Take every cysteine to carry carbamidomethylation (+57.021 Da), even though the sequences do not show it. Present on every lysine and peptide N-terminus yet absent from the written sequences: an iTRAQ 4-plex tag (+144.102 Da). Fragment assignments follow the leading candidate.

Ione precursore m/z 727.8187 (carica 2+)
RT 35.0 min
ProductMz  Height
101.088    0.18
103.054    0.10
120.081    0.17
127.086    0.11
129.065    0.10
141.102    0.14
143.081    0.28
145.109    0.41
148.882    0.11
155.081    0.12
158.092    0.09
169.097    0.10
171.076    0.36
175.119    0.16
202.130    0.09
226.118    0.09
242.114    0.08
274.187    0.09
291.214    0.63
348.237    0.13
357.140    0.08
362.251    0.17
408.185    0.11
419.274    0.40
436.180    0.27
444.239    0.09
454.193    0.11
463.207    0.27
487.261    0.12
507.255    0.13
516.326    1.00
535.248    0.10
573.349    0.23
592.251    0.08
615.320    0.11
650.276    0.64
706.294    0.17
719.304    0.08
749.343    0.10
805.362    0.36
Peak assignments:
175.119  y1
463.207  y3
592.251  y4
706.294  y5
805.362  y6
436.180  b2
535.248  b3
650.276  b4
749.343  b5
158.092  y1-NH3
408.185  a2
507.255  a3
719.304  p-NH3^2+
145.109  tag ion
Suggested sequence: MCVDVNECQR
Chance of being right: 99%
Calculated monoisotopic mass: 1453.6234 Da; Mass error: -0.4 ppm; Bonds covered: 7 of 9; Protein's organism: Homo sapiens; Observed mass: 1453.623 Da

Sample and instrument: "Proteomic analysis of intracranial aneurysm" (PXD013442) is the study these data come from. Sample origin: Homo sapiens. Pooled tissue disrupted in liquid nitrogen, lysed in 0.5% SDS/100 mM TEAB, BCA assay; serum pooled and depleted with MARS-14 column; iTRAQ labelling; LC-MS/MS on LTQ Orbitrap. Sample details: material: brain vessel tissue; groups in itraq mix: control and three intracranial aneurysm subgroups (pooled). Digestion enzyme: trypsin. MS instrument: LTQ Orbitrap | fragmentation: HCD.